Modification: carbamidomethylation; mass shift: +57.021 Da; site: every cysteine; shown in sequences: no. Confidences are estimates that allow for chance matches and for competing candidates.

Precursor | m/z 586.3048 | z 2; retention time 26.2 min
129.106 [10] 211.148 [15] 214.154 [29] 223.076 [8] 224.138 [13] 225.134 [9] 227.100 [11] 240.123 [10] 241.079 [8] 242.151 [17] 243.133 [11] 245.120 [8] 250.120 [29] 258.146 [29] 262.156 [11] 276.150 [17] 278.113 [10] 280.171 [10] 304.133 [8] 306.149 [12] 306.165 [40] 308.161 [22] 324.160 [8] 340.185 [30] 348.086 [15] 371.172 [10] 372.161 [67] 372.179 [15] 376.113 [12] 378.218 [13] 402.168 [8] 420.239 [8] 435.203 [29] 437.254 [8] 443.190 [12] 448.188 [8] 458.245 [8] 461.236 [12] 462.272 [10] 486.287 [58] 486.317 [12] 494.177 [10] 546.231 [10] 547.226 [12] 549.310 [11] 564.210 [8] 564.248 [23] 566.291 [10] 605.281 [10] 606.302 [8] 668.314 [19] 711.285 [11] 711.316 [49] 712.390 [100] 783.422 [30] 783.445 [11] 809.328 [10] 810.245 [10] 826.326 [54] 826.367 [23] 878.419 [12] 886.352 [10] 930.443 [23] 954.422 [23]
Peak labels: 276.15 y(2) +EK, 486.29 y(4) +PL, 712.39 y(6) +PE, 783.42 y(7) +A, 930.44 y(8) +M[+15.9949], 242.15 b(2) +QL, 258.15 y(2)-18, 224.14 b(2)-18, 371.17 b(3)-18, 372.16 b(3)-17, 443.19 b(4)-17, 668.31 b(6)-18, 214.15 a(2), 340.19 int EPL
ID: QLM[+15.9949]APEPLEK (very high)
PTMs: oxidation on M3; Error: -0.4 ppm; Backbone bonds with an ion: 5 of 9; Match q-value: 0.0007; Taxon: Mus musculus; Order taken from the database: Q1-L2, P5-E6, P7-L8, E9-K10

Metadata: In terms of species, the sample is from Mus musculus. Cardiac mitochondrial fractions; SDS-PAGE lanes cut into 7 sections, in-gel trypsin digestion; nano-LC (ChromeXP C18 chip, trap and elute, 40 min gradient) coupled to TripleTOF 5600+ via nano-ESI, duplicate injections. The sample: run type: fraction series; material: cardiac mitochondria; extract: SDS-PAGE in-gel tryptic digest. Cleaved with trypsin. Run on TripleTOF 5600.